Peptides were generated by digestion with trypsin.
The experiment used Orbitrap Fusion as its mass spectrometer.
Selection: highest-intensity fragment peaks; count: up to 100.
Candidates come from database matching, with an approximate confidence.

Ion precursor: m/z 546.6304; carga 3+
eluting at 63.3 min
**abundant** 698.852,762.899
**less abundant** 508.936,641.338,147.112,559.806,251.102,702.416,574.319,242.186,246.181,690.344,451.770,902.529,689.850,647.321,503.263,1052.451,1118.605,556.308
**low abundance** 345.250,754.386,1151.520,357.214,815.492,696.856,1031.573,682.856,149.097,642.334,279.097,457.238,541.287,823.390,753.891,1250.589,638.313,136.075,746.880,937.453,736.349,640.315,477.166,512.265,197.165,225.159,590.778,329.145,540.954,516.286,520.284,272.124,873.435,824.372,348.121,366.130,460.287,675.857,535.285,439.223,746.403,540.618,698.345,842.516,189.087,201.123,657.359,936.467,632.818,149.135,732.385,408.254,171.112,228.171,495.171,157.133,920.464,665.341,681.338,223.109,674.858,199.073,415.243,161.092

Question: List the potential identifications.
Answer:
  LKDYSESLKNDVVK	0.99

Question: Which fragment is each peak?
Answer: 136.075 (imm. Y), 147.112 (y1), 201.123 (internal-SL), 223.109 (internal-YS-CO), 225.159 (b2-NH3), 228.171 (y2-H2O), 242.186 (b2), 246.181 (y2), 251.102 (internal-YS), 279.097 (internal-DY), 329.145 (internal-NDV), 345.250 (y3), 348.121 (internal-DYS-H2O), 357.214 (b3), 366.130 (internal-DYS), 408.254 (y7²⁺), 451.770 (y8²⁺), 457.238 (internal-KNDV), 495.171 (internal-DYSE), 508.936 (y13³⁺), 516.286 (y9²⁺), 540.954 (prec-NH3³⁺), 541.287 (prec-NH3³⁺ M+1), 556.308 (y5-H2O), 559.806 (y10²⁺), 574.319 (y5), 632.818 (y11-NH3²⁺), 638.313 (b11-H2O²⁺), 641.338 (y11²⁺), 647.321 (b11²⁺), 689.850 (y12-H2O²⁺), 690.344 (y12-NH3²⁺), 696.856 (b12²⁺), 698.852 (y12²⁺), 702.416 (y6), 736.349 (b6), 753.891 (y13-H2O²⁺), 754.386 (y13-NH3²⁺), 762.899 (y13²⁺), 815.492 (y7), 823.390 (b7), 902.529 (y8), 936.467 (b8), 1031.573 (y9), 1118.605 (y10)